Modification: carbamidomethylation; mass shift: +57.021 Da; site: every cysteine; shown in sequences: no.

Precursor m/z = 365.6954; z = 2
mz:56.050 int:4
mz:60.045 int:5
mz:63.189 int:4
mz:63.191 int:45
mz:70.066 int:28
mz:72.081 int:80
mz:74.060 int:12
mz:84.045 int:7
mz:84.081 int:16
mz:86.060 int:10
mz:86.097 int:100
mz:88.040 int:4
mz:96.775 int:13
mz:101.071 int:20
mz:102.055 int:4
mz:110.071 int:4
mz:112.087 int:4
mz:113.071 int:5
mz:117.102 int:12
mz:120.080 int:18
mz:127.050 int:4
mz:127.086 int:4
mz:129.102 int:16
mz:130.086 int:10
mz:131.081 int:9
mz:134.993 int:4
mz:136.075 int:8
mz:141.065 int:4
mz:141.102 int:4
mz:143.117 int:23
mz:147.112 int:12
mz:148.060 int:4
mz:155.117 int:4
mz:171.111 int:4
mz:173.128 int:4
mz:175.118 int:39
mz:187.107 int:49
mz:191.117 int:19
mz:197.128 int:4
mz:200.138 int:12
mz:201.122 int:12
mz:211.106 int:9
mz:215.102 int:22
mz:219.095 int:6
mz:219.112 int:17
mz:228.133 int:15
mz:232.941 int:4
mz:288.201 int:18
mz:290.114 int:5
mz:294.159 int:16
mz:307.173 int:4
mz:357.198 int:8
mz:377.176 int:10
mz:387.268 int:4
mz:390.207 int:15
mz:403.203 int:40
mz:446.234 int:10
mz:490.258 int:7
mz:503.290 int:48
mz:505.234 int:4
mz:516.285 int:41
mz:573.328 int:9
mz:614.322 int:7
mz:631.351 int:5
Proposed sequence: DVIGGNR (moderate)
Neutral mass: 729.376 Da
Peak annotations:
imm. V 72.08
imm. L/I 86.10
a1 88.04
imm. R-NH3 112.09
y1 175.12
a2 187.11
b2 215.10
int IGG 228.13
y4 403.20
y5 516.29

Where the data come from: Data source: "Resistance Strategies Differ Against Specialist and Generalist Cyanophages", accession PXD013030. Sample details: organism: Synechococcus; treatment: cyanophage infection. Cleavage enzyme: trypsin. MS/MS on Q Exactive, fragmentation by HCD.